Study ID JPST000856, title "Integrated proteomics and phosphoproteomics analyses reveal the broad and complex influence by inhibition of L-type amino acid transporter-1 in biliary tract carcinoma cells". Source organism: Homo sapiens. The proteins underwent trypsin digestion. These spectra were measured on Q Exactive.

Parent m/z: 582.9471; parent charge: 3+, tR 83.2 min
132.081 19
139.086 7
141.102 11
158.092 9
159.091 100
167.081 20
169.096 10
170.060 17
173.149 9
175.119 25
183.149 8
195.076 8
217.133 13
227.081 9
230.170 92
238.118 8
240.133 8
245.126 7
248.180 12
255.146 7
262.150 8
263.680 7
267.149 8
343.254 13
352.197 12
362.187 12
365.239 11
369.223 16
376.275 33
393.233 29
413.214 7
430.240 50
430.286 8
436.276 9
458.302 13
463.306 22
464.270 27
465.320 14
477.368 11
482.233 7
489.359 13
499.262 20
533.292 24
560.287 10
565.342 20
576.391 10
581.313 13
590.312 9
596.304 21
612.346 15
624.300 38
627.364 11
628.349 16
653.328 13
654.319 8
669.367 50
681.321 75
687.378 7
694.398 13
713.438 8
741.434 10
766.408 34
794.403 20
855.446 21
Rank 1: [TMT6plex]-YAC[Carbamidomethyl]GLWGLS[Phospho]PASR
How sure: very strong, 99%
Modifications: a TMT 6/10/11-plex tag on the N-terminus, carbamidomethylation on C3 and phosphorylation on S9 | Elemental formula: C72[13C]4H117N19[15N]O23PS | Theoretical neutral mass: 1745.8163 Da | Bonds covered: 8 of 12 | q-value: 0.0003 | Protein match: Isoform 6 of Splicing factor 1 (SF1, Q15637-6) | Location: 455-467 | Neutral mass: 1745.819 Da | Residues the ladder does not order: W6-S9, P10-A11
Identified fragments: 141.102 = int. PA-28 | 158.092 = y1-17 | 159.091 = immonium W | 169.096 = int. PA | 175.119 = y1 | 230.170 = tag ion | 245.126 = y2-17 | 262.150 = y2 | 365.239 = a1 | 393.233 = b1 | 413.214 = y4-17 | 430.240 = y4 | 436.276 = a2 | 464.270 = b2 | 499.262 = y5-98 | 596.304 = a3 | 612.346 = y6-98 | 624.300 = b3 | 653.328 = a4 | 669.367 = y7-98 | 681.321 = b4 | 766.408 = a5 | 794.403 = b5 | 855.446 = y8-98